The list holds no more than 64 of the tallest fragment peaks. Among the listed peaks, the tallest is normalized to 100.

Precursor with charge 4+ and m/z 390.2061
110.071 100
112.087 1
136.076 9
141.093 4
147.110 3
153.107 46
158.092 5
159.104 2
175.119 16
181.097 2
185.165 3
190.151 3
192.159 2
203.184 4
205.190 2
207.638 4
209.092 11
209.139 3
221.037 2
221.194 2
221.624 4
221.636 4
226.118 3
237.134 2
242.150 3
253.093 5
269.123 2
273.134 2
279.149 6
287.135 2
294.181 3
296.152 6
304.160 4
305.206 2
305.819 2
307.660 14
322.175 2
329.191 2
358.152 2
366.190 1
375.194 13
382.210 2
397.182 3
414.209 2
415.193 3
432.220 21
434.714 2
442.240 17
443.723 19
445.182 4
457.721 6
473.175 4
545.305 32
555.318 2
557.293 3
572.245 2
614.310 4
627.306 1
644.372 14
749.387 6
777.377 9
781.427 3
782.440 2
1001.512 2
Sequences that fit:
* [iTRAQ8plex]-HDGYHVIQER (very strong)
Formula: C61[13C]7H104N21[15N]O20
Calculated monoisotopic mass: 1556.8002 Da
Mass error: -3.2 ppm
Bond coverage: 9 of 9
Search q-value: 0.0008
Source protein: 2Fe-2S ferredoxin-type domain-containing protein (C7M84_017826, A0A3R7P924)
Protein positions: 124-133
Neutral mass: 1556.795 Da
Order not shown by the fragments: none
Fragment annotation: 110.07 = imm(H) | 112.09 = imm(R-17) | 136.08 = imm(Y) | 158.09 = y1-17 | 175.12 = y1 | 209.14 = internal-HV-28 | 221.64 = b1^2+ | 237.13 = internal-HV | 242.15 = internal-IQ | 279.15 = b2^2+ | 287.14 = y2-17 | 304.16 = y2 | 307.66 = b3^2+ | 382.21 = y6-18^2+ | 414.21 = y3-18 | 415.19 = y3-17 | 432.22 = y3 | 457.72 = b5^2+ | 473.18 = internal-DGYH | 545.31 = y4 | 557.29 = b2 | 614.31 = b3 | 644.37 = y5 | 749.39 = a4 | 777.38 = b4 | 781.43 = y6 | 1001.51 = y8

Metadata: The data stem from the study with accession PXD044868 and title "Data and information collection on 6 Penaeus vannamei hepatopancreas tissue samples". Species sampled: Penaeus vannamei. Conditions of this sample: material: hepatopancreas; treatment: white spot syndrome virus infection; time: 12 h post infection. Digestion protease: trypsin. Acquisition was done on Q Exactive HF.